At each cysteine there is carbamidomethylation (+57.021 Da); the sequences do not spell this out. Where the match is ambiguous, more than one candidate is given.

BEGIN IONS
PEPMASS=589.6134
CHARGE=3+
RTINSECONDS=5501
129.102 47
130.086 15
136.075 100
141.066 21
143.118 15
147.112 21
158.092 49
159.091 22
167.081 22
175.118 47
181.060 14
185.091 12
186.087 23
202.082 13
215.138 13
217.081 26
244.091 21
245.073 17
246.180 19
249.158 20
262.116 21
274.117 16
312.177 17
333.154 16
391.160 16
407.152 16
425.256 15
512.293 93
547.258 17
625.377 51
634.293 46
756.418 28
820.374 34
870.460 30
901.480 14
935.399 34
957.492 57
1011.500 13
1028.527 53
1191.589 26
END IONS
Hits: {"NAFNEYASNMISLHR": "99%"}
Elemental formula: C76H115N23O24S
Calculated monoisotopic mass: 1765.8206 Da
Mass error: -1.3 ppm
Matched intensity: 61%
Backbone bonds with an ion: 12 of 14
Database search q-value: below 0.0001
Source protein: Polypeptide N-acetylgalactosaminyltransferase (MEDL_27625, A0A8S3RZH6)
Position in protein: 167-181
Taxon: Mytilus edulis
Measured neutral mass: 1765.818 Da
Assigned peaks: 136.075: imm. Y, 158.092: a2, 175.118: y1, 186.087: b2, 202.082: internal SN, 244.091: internal NE, 262.116: internal FN, 312.177: y2, 333.154: b3, 391.160: internal FNE, 407.152: internal NEY, 425.256: y3, 512.293: y4, 625.377: y5, 756.418: y6, 870.460: y7, 957.492: y8, 1011.500: y9-NH3, 1028.527: y9, 1191.589: y10

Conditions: Source organism: Mytilus edulis. Sample details: material: digestive gland mitochondria; extract: phosphoprotein enrichment; treatment: hypoxia-reoxygenation (10 min anoxia, 15 min reoxygenation). Cleavage enzyme: trypsin. Spectrometer: Q Exactive.